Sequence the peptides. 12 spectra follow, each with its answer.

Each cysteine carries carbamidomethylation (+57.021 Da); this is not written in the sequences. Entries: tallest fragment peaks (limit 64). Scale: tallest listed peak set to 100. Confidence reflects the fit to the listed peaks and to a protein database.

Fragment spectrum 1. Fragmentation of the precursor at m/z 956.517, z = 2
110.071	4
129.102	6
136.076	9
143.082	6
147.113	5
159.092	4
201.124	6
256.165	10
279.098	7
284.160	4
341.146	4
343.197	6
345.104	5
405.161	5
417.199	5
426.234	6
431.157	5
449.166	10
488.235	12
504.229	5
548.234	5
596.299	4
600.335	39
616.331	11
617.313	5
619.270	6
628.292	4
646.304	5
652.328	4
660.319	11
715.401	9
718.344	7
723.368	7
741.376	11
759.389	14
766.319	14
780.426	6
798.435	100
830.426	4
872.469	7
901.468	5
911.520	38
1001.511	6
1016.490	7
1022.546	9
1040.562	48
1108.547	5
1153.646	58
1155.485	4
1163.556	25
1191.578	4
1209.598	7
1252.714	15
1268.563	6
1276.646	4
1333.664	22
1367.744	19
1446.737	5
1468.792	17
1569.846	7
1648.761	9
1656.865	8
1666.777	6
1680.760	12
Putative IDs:
1) AALSTTDVIELPTPDQLK, probability 99%
Modifications: none
Formula: C84H142N20O30
Bond coverage: 12 of 17
Identified fragments:
110.071	4	unknown
129.102	6	y1-H2O
136.076	9	unknown
143.082	6	b2
147.113	5	y1
159.092	4	unknown
201.124	6	internal-LS
256.165	10	b3
279.098	7	unknown
284.160	4	unknown
341.146	4	internal-PDQ
343.197	6	b4
345.104	5	unknown
405.161	5	internal-STTD
417.199	5	internal-TTDV
426.234	6	b5-H2O
431.157	5	unknown
449.166	10	unknown
488.235	12	unknown
504.229	5	unknown
548.234	5	unknown
596.299	4	unknown
600.335	39	y5
616.331	11	unknown
617.313	5	unknown
619.270	6	unknown
628.292	4	unknown
646.304	5	unknown
652.328	4	internal-PTPDQL
660.319	11	b7
715.401	9	unknown
718.344	7	unknown
723.368	7	unknown
741.376	11	b8-H2O
759.389	14	b8
766.319	14	unknown
780.426	6	y7-H2O
798.435	100	y7
830.426	4	unknown
872.469	7	b9
901.468	5	unknown
911.520	38	y8
1001.511	6	b10
1016.490	7	unknown
1022.546	9	y9-H2O
1040.562	48	y9
1108.547	5	unknown
1153.646	58	y10
1155.485	4	unknown
1163.556	25	unknown
1191.578	4	unknown
1209.598	7	unknown
1252.714	15	y11
1268.563	6	unknown
1276.646	4	unknown
1333.664	22	unknown
1367.744	19	y12
1446.737	5	unknown
1468.792	17	y13
1569.846	7	y14
1648.761	9	unknown
1656.865	8	y15
1666.777	6	unknown
1680.760	12	unknown

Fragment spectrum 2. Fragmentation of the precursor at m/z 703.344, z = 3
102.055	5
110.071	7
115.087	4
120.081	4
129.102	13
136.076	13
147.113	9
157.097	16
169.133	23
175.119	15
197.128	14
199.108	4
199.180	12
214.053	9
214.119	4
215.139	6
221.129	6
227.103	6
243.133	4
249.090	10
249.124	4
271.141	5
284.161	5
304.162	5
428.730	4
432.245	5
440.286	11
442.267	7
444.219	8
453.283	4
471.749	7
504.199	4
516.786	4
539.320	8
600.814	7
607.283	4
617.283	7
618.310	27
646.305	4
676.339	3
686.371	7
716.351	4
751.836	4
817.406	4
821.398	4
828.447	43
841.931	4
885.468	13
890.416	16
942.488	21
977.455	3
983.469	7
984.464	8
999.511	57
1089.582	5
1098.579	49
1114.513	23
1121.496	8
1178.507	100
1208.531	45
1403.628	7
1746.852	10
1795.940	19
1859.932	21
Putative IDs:
1) TM(ox)LNTSRPGLGM(ox)DYPPPTK, probability 90%
Modifications: oxidation on M2 and oxidation on M12
Formula: C90H146N24O30S2
Bond coverage: 6 of 18
Identified fragments:
102.055	5	unknown
110.071	7	unknown
115.087	4	unknown
120.081	4	unknown
129.102	13	y1-H2O
136.076	13	Y immonium
147.113	9	y1
157.097	16	unknown
169.133	23	unknown
175.119	15	unknown
197.128	14	unknown
199.108	4	unknown
199.180	12	unknown
214.053	9	unknown
214.119	4	unknown
215.139	6	unknown
221.129	6	unknown
227.103	6	unknown
243.133	4	unknown
249.090	10	b2
249.124	4	unknown
271.141	5	unknown
284.161	5	unknown
304.162	5	unknown
428.730	4	unknown
432.245	5	unknown
440.286	11	unknown
442.267	7	y4
444.219	8	unknown
453.283	4	unknown
471.749	7	unknown
504.199	4	unknown
516.786	4	unknown
539.320	8	y5
600.814	7	unknown
607.283	4	unknown
617.283	7	unknown
618.310	27	unknown
646.305	4	b12²⁺
676.339	3	unknown
686.371	7	unknown
716.351	4	unknown
751.836	4	unknown
817.406	4	y7
821.398	4	unknown
828.447	43	unknown
841.931	4	unknown
885.468	13	unknown
890.416	16	unknown
942.488	21	unknown
977.455	3	unknown
983.469	7	unknown
984.464	8	unknown
999.511	57	unknown
1089.582	5	unknown
1098.579	49	unknown
1114.513	23	unknown
1121.496	8	unknown
1178.507	100	unknown
1208.531	45	unknown
1403.628	7	unknown
1746.852	10	y16
1795.940	19	y17-CH4SO
1859.932	21	y17

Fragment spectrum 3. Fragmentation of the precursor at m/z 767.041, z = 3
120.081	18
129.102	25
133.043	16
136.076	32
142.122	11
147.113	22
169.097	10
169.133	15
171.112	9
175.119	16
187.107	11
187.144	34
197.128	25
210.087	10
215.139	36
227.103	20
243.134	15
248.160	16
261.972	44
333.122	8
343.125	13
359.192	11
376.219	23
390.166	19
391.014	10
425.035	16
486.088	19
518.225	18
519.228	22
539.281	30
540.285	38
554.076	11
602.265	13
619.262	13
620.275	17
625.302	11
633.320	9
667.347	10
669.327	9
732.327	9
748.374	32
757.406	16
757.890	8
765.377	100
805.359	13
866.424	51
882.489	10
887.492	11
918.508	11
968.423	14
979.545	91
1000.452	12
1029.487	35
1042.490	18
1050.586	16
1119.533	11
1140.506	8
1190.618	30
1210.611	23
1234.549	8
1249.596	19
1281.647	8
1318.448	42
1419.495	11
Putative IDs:
1) CTAAGTGIAGGTACAPSTFTVVTK, probability 90%
Modifications: only the fixed ones
Formula: C96H159N27O34S2
Bond coverage: 9 of 23
Identified fragments:
120.081	18	F immonium
129.102	25	y1-H2O
133.043	16	a1
136.076	32	unknown
142.122	11	unknown
147.113	22	y1
169.097	10	unknown
169.133	15	unknown
171.112	9	unknown
175.119	16	unknown
187.107	11	unknown
187.144	34	unknown
197.128	25	unknown
210.087	10	unknown
215.139	36	y4-NH3²⁺
227.103	20	unknown
243.134	15	unknown
248.160	16	y2
261.972	44	unknown
333.122	8	b3
343.125	13	unknown
359.192	11	unknown
376.219	23	unknown
390.166	19	unknown
391.014	10	unknown
425.035	16	unknown
486.088	19	unknown
518.225	18	unknown
519.228	22	unknown
539.281	30	unknown
540.285	38	unknown
554.076	11	unknown
602.265	13	unknown
619.262	13	unknown
620.275	17	unknown
625.302	11	unknown
633.320	9	internal-PSTFTV
667.347	10	unknown
669.327	9	unknown
732.327	9	b8
748.374	32	unknown
757.406	16	unknown
757.890	8	unknown
765.377	100	unknown
805.359	13	unknown
866.424	51	unknown
882.489	10	y8
887.492	11	unknown
918.508	11	unknown
968.423	14	unknown
979.545	91	y9
1000.452	12	b12-H2O
1029.487	35	unknown
1042.490	18	unknown
1050.586	16	y10
1119.533	11	unknown
1140.506	8	unknown
1190.618	30	unknown
1210.611	23	y11
1234.549	8	unknown
1249.596	19	unknown
1281.647	8	y12
1318.448	42	unknown
1419.495	11	unknown

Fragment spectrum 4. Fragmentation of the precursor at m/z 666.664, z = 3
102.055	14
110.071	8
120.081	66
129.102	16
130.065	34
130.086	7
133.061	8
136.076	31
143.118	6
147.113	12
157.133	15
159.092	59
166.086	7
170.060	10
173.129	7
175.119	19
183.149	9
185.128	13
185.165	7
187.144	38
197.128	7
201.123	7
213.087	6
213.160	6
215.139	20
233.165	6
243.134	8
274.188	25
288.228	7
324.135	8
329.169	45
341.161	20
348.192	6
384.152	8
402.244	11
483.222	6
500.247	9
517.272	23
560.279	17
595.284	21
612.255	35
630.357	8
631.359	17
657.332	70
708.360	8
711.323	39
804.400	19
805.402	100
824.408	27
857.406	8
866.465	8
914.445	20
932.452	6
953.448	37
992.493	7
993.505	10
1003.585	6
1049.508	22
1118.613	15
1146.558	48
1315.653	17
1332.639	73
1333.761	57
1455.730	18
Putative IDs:
1) GGLM(ox)AGISAASLELVCNYR, probability 90%
Modifications: oxidation on M4
Formula: C84H140N24O28S2
Bond coverage: 6 of 18
Identified fragments:
102.055	14	E immonium
110.071	8	unknown
120.081	66	unknown
129.102	16	unknown
130.065	34	unknown
130.086	7	unknown
133.061	8	unknown
136.076	31	Y immonium
143.118	6	unknown
147.113	12	unknown
157.133	15	unknown
159.092	59	unknown
166.086	7	unknown
170.060	10	unknown
173.129	7	unknown
175.119	19	y1
183.149	9	unknown
185.128	13	unknown
185.165	7	unknown
187.144	38	unknown
197.128	7	unknown
201.123	7	unknown
213.087	6	unknown
213.160	6	unknown
215.139	20	unknown
233.165	6	unknown
243.134	8	unknown
274.188	25	unknown
288.228	7	unknown
324.135	8	unknown
329.169	45	unknown
341.161	20	unknown
348.192	6	unknown
384.152	8	unknown
402.244	11	unknown
483.222	6	unknown
500.247	9	unknown
517.272	23	unknown
560.279	17	unknown
595.284	21	unknown
612.255	35	y4
630.357	8	unknown
631.359	17	unknown
657.332	70	unknown
708.360	8	unknown
711.323	39	y5
804.400	19	unknown
805.402	100	unknown
824.408	27	y6
857.406	8	unknown
866.465	8	unknown
914.445	20	b11-H2O
932.452	6	b11
953.448	37	y7
992.493	7	unknown
993.505	10	unknown
1003.585	6	unknown
1049.508	22	y8-NH3
1118.613	15	unknown
1146.558	48	unknown
1315.653	17	unknown
1332.639	73	unknown
1333.761	57	unknown
1455.730	18	unknown

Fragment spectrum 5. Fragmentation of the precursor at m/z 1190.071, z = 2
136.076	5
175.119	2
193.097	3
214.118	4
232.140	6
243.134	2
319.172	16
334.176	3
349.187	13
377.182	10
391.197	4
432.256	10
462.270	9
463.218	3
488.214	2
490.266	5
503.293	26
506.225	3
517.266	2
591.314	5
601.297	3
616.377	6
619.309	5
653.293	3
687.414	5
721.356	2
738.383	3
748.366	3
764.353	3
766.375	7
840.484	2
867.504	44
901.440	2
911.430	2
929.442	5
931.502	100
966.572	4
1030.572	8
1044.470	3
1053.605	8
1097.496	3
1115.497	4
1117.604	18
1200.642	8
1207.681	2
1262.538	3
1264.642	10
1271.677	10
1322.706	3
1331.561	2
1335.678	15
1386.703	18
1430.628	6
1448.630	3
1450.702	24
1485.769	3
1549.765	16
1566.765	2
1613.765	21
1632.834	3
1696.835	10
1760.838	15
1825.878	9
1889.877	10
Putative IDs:
1) GVGYIEFYDAM(ox)SVPM(ox)AIALSGR, probability 99%
Modifications: oxidation on M11 and oxidation on M15
Formula: C106H163N25O33S2
Bond coverage: 18 of 21
Identified fragments:
136.076	5	Y immonium
175.119	2	y1
193.097	3	unknown
214.118	4	b3
232.140	6	y2
243.134	2	internal-IE
319.172	16	y3
334.176	3	internal-GYI
349.187	13	a4
377.182	10	b4
391.197	4	unknown
432.256	10	y4
462.270	9	a5
463.218	3	internal-GYIE
488.214	2	unknown
490.266	5	b5
503.293	26	y5
506.225	3	unknown
517.266	2	unknown
591.314	5	a6
601.297	3	b6-H2O
616.377	6	y6
619.309	5	b6
653.293	3	unknown
687.414	5	y7
721.356	2	unknown
738.383	3	a7
748.366	3	b7-H2O
764.353	3	unknown
766.375	7	b7
840.484	2	unknown
867.504	44	y9-CH4SO
901.440	2	a8
911.430	2	b8-H2O
929.442	5	b8
931.502	100	y9
966.572	4	y10-CH4SO
1030.572	8	y10
1044.470	3	b9
1053.605	8	y11-CH4SO
1097.496	3	b10-H2O
1115.497	4	b10
1117.604	18	y11
1200.642	8	y12-CH4SO
1207.681	2	unknown
1262.538	3	b11
1264.642	10	y12
1271.677	10	y13-CH4SO
1322.706	3	unknown
1331.561	2	b12-H2O
1335.678	15	y13
1386.703	18	y14-CH4SO
1430.628	6	b13-H2O
1448.630	3	b13
1450.702	24	y14
1485.769	3	unknown
1549.765	16	y15-CH4SO
1566.765	2	unknown
1613.765	21	y15
1632.834	3	unknown
1696.835	10	y16-CH4SO
1760.838	15	y16
1825.878	9	y17-CH4SO
1889.877	10	y17

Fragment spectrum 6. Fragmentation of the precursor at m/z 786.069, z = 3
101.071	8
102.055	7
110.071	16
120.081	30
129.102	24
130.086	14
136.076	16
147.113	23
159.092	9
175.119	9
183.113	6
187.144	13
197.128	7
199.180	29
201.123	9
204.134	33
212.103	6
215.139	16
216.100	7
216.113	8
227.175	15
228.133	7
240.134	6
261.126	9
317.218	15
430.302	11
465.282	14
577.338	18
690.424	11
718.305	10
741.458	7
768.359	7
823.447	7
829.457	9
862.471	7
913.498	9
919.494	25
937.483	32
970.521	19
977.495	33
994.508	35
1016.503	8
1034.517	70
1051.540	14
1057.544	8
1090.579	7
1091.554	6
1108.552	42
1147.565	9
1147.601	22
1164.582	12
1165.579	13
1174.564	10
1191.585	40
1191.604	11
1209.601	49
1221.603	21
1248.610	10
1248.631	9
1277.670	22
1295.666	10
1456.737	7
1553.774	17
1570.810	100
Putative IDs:
1) VLNRM(ox)VEFGFLDVDM(ox)AGIAVK, probability 90%
Modifications: oxidation on M5 and oxidation on M15
Formula: C105H170N26O31S2
Bond coverage: 6 of 20
Identified fragments:
101.071	8	unknown
102.055	7	E immonium
110.071	16	unknown
120.081	30	F immonium
129.102	24	y1-H2O
130.086	14	y1-NH3
136.076	16	unknown
147.113	23	y1
159.092	9	unknown
175.119	9	unknown
183.113	6	unknown
187.144	13	unknown
197.128	7	unknown
199.180	29	unknown
201.123	9	unknown
204.134	33	unknown
212.103	6	unknown
215.139	16	unknown
216.100	7	unknown
216.113	8	unknown
227.175	15	unknown
228.133	7	unknown
240.134	6	unknown
261.126	9	unknown
317.218	15	y3
430.302	11	y4
465.282	14	unknown
577.338	18	unknown
690.424	11	unknown
718.305	10	unknown
741.458	7	unknown
768.359	7	unknown
823.447	7	unknown
829.457	9	unknown
862.471	7	unknown
913.498	9	unknown
919.494	25	y9
937.483	32	unknown
970.521	19	y10-CH4SO
977.495	33	unknown
994.508	35	unknown
1016.503	8	y10-H2O
1034.517	70	y10
1051.540	14	unknown
1057.544	8	unknown
1090.579	7	unknown
1091.554	6	unknown
1108.552	42	unknown
1147.565	9	unknown
1147.601	22	y11
1164.582	12	unknown
1165.579	13	unknown
1174.564	10	unknown
1191.585	40	unknown
1191.604	11	b10-H2O
1209.601	49	b10
1221.603	21	unknown
1248.610	10	unknown
1248.631	9	unknown
1277.670	22	unknown
1295.666	10	unknown
1456.737	7	unknown
1553.774	17	unknown
1570.810	100	unknown

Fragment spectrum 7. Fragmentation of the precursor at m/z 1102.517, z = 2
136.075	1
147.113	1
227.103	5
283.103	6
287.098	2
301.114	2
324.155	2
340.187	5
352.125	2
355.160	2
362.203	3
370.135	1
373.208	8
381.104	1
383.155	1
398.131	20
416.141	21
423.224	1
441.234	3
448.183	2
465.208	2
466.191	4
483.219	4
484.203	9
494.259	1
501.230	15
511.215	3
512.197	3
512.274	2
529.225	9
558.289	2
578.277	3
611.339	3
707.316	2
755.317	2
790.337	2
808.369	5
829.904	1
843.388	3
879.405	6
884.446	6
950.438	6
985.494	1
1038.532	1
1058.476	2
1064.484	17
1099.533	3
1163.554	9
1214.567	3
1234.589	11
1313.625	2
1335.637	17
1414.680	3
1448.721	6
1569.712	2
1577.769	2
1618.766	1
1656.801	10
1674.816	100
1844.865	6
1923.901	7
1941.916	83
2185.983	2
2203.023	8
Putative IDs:
1) FDPPEGFSIDNTPTQGQPEK, probability 90%
Modifications: none
Formula: C97H142N24O35
Bond coverage: 11 of 19
Identified fragments:
136.075	1	unknown
147.113	1	y1
227.103	5	unknown
283.103	6	unknown
287.098	2	unknown
301.114	2	unknown
324.155	2	internal-PPE
340.187	5	unknown
352.125	2	unknown
355.160	2	internal-QPE
362.203	3	unknown
370.135	1	unknown
373.208	8	y3
381.104	1	unknown
383.155	1	unknown
398.131	20	unknown
416.141	21	unknown
423.224	1	unknown
441.234	3	unknown
448.183	2	unknown
465.208	2	unknown
466.191	4	unknown
483.219	4	unknown
484.203	9	unknown
494.259	1	unknown
501.230	15	unknown
511.215	3	unknown
512.197	3	unknown
512.274	2	unknown
529.225	9	unknown
558.289	2	y5
578.277	3	unknown
611.339	3	unknown
707.316	2	unknown
755.317	2	unknown
790.337	2	b7
808.369	5	unknown
829.904	1	unknown
843.388	3	unknown
879.405	6	unknown
884.446	6	y8
950.438	6	unknown
985.494	1	y9
1038.532	1	unknown
1058.476	2	unknown
1064.484	17	unknown
1099.533	3	y10
1163.554	9	unknown
1214.567	3	y11
1234.589	11	unknown
1313.625	2	unknown
1335.637	17	unknown
1414.680	3	y13
1448.721	6	unknown
1569.712	2	unknown
1577.769	2	unknown
1618.766	1	y15
1656.801	10	unknown
1674.816	100	unknown
1844.865	6	y17
1923.901	7	y18-H2O
1941.916	83	y18
2185.983	2	unknown
2203.023	8	unknown

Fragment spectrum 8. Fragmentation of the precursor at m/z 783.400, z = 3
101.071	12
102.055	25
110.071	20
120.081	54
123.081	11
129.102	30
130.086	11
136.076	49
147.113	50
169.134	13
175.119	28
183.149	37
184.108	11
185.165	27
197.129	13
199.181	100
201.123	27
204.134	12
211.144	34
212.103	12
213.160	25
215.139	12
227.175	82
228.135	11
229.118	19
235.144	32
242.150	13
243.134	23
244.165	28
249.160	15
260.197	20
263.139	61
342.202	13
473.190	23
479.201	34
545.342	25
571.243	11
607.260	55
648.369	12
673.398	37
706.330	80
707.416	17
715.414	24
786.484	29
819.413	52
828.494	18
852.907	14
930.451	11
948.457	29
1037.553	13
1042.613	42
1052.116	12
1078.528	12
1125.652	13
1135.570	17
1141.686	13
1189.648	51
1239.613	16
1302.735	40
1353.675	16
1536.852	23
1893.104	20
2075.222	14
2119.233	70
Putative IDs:
1) IVFQNLLLESNEEIVQCSGR, probability 90%
Modifications: only the fixed ones
Formula: C101H166N28O34S
Bond coverage: 9 of 19
Identified fragments:
101.071	12	Q immonium
102.055	25	E immonium
110.071	20	unknown
120.081	54	F immonium
123.081	11	unknown
129.102	30	unknown
130.086	11	unknown
136.076	49	unknown
147.113	50	unknown
169.134	13	unknown
175.119	28	y1
183.149	37	unknown
184.108	11	unknown
185.165	27	a2
197.129	13	unknown
199.181	100	unknown
201.123	27	unknown
204.134	12	unknown
211.144	34	unknown
212.103	12	unknown
213.160	25	b2
215.139	12	unknown
227.175	82	unknown
228.135	11	unknown
229.118	19	unknown
235.144	32	unknown
242.150	13	unknown
243.134	23	unknown
244.165	28	unknown
249.160	15	unknown
260.197	20	unknown
263.139	61	unknown
342.202	13	internal-EIV
473.190	23	unknown
479.201	34	y4
545.342	25	unknown
571.243	11	unknown
607.260	55	y5
648.369	12	unknown
673.398	37	unknown
706.330	80	y6
707.416	17	unknown
715.414	24	b6
786.484	29	unknown
819.413	52	y7
828.494	18	b7
852.907	14	unknown
930.451	11	y8-H2O
948.457	29	y8
1037.553	13	unknown
1042.613	42	unknown
1052.116	12	unknown
1078.528	12	unknown
1125.652	13	unknown
1135.570	17	unknown
1141.686	13	unknown
1189.648	51	unknown
1239.613	16	unknown
1302.735	40	unknown
1353.675	16	unknown
1536.852	23	unknown
1893.104	20	unknown
2075.222	14	unknown
2119.233	70	unknown

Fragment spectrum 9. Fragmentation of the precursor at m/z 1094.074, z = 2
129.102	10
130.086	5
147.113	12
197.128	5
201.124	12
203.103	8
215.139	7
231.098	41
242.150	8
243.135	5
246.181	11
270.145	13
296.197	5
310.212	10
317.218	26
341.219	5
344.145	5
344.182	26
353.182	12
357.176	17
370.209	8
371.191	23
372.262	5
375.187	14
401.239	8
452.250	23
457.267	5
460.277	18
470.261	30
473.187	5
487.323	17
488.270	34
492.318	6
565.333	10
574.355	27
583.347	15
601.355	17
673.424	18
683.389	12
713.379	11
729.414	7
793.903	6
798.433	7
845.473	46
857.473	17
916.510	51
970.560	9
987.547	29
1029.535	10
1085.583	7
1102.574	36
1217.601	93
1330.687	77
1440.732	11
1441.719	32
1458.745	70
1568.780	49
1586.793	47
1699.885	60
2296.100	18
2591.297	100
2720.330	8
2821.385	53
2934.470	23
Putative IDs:
1) LSSTVLQQLDDAAGDVSGLAVK, probability 99%
Modifications: none
Formula: C93H159N25O35
Bond coverage: 16 of 21
Identified fragments:
129.102	10	y1-H2O
130.086	5	y1-NH3
147.113	12	y1
197.128	5	unknown
201.124	12	b2
203.103	8	unknown
215.139	7	unknown
231.098	41	unknown
242.150	8	internal-LQ
243.135	5	unknown
246.181	11	y2
270.145	13	b3-H2O
296.197	5	unknown
310.212	10	unknown
317.218	26	y3
341.219	5	internal-VLQ
344.145	5	internal-LDD
344.182	26	unknown
353.182	12	unknown
357.176	17	internal-QLD
370.209	8	internal-LQQ
371.191	23	b4-H2O
372.262	5	unknown
375.187	14	internal-SSTV
401.239	8	internal-STVL
452.250	23	unknown
457.267	5	unknown
460.277	18	a5
470.261	30	b5-H2O
473.187	5	unknown
487.323	17	y5
488.270	34	b5
492.318	6	unknown
565.333	10	unknown
574.355	27	y6
583.347	15	b6-H2O
601.355	17	b6
673.424	18	y7
683.389	12	unknown
713.379	11	unknown
729.414	7	b7
793.903	6	y16²⁺
798.433	7	unknown
845.473	46	y9
857.473	17	b8
916.510	51	y10
970.560	9	b9
987.547	29	y11
1029.535	10	unknown
1085.583	7	b10
1102.574	36	y12
1217.601	93	y13
1330.687	77	y14
1440.732	11	y15-H2O
1441.719	32	y15-NH3
1458.745	70	y15
1568.780	49	y16-H2O
1586.793	47	y16
1699.885	60	y17
2296.100	18	unknown
2591.297	100	unknown
2720.330	8	unknown
2821.385	53	unknown
2934.470	23	unknown

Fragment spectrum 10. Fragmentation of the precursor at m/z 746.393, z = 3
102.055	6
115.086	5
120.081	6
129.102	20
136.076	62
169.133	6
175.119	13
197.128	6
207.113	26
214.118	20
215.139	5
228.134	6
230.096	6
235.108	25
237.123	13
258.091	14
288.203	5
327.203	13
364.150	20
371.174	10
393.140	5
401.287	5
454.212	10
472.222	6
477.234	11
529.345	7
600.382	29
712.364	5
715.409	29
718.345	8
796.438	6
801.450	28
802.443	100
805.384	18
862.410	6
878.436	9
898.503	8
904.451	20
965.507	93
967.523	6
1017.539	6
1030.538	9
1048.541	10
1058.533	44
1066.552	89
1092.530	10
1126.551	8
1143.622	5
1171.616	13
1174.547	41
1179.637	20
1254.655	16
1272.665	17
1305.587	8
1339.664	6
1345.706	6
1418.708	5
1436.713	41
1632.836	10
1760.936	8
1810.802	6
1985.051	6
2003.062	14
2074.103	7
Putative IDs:
1) YAELKPVPCITYSDAQLLR, probability 99%
Modifications: only the fixed ones
Formula: C101H161N25O30S
Bond coverage: 17 of 18
Identified fragments:
102.055	6	E immonium
115.086	5	unknown
120.081	6	unknown
129.102	20	unknown
136.076	62	Y immonium
169.133	6	internal-PV-CO
175.119	13	y1
197.128	6	internal-PV
207.113	26	a2
214.118	20	unknown
215.139	5	internal-IT
228.134	6	unknown
230.096	6	internal-PC-CO
235.108	25	b2
237.123	13	unknown
258.091	14	internal-PC
288.203	5	y2
327.203	13	unknown
364.150	20	b3
371.174	10	internal-PCI
393.140	5	unknown
401.287	5	y3
454.212	10	internal-PVPC
472.222	6	internal-PCIT
477.234	11	b4
529.345	7	y4
600.382	29	y5
712.364	5	unknown
715.409	29	y6
718.345	8	unknown
796.438	6	unknown
801.450	28	b7
802.443	100	y7
805.384	18	unknown
862.410	6	unknown
878.436	9	unknown
898.503	8	b8
904.451	20	unknown
965.507	93	y8
967.523	6	unknown
1017.539	6	unknown
1030.538	9	a9
1048.541	10	y9-H2O
1058.533	44	b9
1066.552	89	y9
1092.530	10	unknown
1126.551	8	unknown
1143.622	5	a10
1171.616	13	b10
1174.547	41	unknown
1179.637	20	y10
1254.655	16	b11-H2O
1272.665	17	b11
1305.587	8	unknown
1339.664	6	y11
1345.706	6	unknown
1418.708	5	b12-NH3
1436.713	41	y12
1632.836	10	y14
1760.936	8	y15
1810.802	6	unknown
1985.051	6	y17-H2O
2003.062	14	y17
2074.103	7	y18

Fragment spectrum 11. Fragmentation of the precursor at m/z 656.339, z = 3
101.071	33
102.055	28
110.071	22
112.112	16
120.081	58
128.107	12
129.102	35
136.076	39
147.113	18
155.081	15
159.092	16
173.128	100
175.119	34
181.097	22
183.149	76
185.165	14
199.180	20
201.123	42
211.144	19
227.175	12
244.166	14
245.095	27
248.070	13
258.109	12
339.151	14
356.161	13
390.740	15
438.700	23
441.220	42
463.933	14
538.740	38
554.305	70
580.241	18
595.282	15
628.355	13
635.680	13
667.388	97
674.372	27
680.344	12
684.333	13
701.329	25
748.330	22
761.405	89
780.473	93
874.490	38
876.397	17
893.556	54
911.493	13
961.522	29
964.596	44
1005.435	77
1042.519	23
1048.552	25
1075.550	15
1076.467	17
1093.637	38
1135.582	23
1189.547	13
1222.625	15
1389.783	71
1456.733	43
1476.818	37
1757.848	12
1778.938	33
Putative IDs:
1) TVSCIASLSSSLSDDLLAK, probability 90%
Modifications: only the fixed ones
Formula: C82H143N21O32S
Bond coverage: 8 of 18
Identified fragments:
101.071	33	unknown
102.055	28	unknown
110.071	22	unknown
112.112	16	unknown
120.081	58	unknown
128.107	12	unknown
129.102	35	y1-H2O
136.076	39	unknown
147.113	18	y1
155.081	15	unknown
159.092	16	unknown
173.128	100	a2
175.119	34	unknown
181.097	22	unknown
183.149	76	unknown
185.165	14	unknown
199.180	20	unknown
201.123	42	b2
211.144	19	unknown
227.175	12	unknown
244.166	14	unknown
245.095	27	unknown
248.070	13	unknown
258.109	12	unknown
339.151	14	unknown
356.161	13	unknown
390.740	15	unknown
438.700	23	unknown
441.220	42	unknown
463.933	14	unknown
538.740	38	unknown
554.305	70	unknown
580.241	18	unknown
595.282	15	unknown
628.355	13	unknown
635.680	13	unknown
667.388	97	unknown
674.372	27	y6
680.344	12	unknown
684.333	13	unknown
701.329	25	b7-H2O
748.330	22	unknown
761.405	89	y7
780.473	93	unknown
874.490	38	y8
876.397	17	unknown
893.556	54	unknown
911.493	13	unknown
961.522	29	y9
964.596	44	unknown
1005.435	77	unknown
1042.519	23	unknown
1048.552	25	y10
1075.550	15	unknown
1076.467	17	unknown
1093.637	38	unknown
1135.582	23	y11
1189.547	13	unknown
1222.625	15	unknown
1389.783	71	unknown
1456.733	43	unknown
1476.818	37	unknown
1757.848	12	unknown
1778.938	33	unknown

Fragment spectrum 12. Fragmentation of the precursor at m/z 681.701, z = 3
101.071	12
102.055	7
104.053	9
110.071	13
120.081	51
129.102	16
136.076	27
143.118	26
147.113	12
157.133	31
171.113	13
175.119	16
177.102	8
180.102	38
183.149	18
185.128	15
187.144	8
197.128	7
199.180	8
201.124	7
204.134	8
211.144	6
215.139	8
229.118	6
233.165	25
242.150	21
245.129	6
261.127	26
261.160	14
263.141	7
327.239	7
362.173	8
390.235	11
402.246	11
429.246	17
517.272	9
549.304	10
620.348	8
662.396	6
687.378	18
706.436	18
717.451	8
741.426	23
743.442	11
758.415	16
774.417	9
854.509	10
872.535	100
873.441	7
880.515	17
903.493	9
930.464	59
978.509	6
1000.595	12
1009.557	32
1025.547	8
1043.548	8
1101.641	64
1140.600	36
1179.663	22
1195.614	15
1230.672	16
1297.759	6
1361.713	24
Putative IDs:
1) LFSVTINQPIGDAAVDNLR, probability 99%
Modifications: none
Formula: C90H147N25O29
Bond coverage: 10 of 18
Identified fragments:
101.071	12	Q immonium
102.055	7	unknown
104.053	9	unknown
110.071	13	unknown
120.081	51	F immonium
129.102	16	unknown
136.076	27	unknown
143.118	26	unknown
147.113	12	unknown
157.133	31	unknown
171.113	13	unknown
175.119	16	y1
177.102	8	unknown
180.102	38	unknown
183.149	18	unknown
185.128	15	unknown
187.144	8	unknown
197.128	7	unknown
199.180	8	unknown
201.124	7	unknown
204.134	8	unknown
211.144	6	unknown
215.139	8	unknown
229.118	6	unknown
233.165	25	a2
242.150	21	internal-AAV
245.129	6	unknown
261.127	26	unknown
261.160	14	b2
263.141	7	unknown
327.239	7	unknown
362.173	8	unknown
390.235	11	unknown
402.246	11	y3
429.246	17	b4-H2O
517.272	9	y4
549.304	10	unknown
620.348	8	unknown
662.396	6	unknown
687.378	18	y6
706.436	18	unknown
717.451	8	unknown
741.426	23	unknown
743.442	11	unknown
758.415	16	y7
774.417	9	unknown
854.509	10	unknown
872.535	100	unknown
873.441	7	y8
880.515	17	unknown
903.493	9	b8
930.464	59	y9
978.509	6	unknown
1000.595	12	unknown
1009.557	32	unknown
1025.547	8	y10-H2O
1043.548	8	y10
1101.641	64	unknown
1140.600	36	y11
1179.663	22	unknown
1195.614	15	unknown
1230.672	16	unknown
1297.759	6	unknown
1361.713	24	unknown

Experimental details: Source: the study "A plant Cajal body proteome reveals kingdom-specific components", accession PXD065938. The material is from Nicotiana benthamiana. Formaldehyde-fixed leaves; FANS then FAPS of CoilinA-GFP particles, ultracentrifugation; or TurboID biotin labelling with streptavidin enrichment. SDS-PAGE in-gel digestion, C18 StageTips; nanoLC-MS/MS on Exploris 480 (top20 HCD) or Q Exactive HF (top7). The proteins had been digested by trypsin. Multiply charged fragments may be listed at their singly charged m/z, since the data were charge-deconvoluted.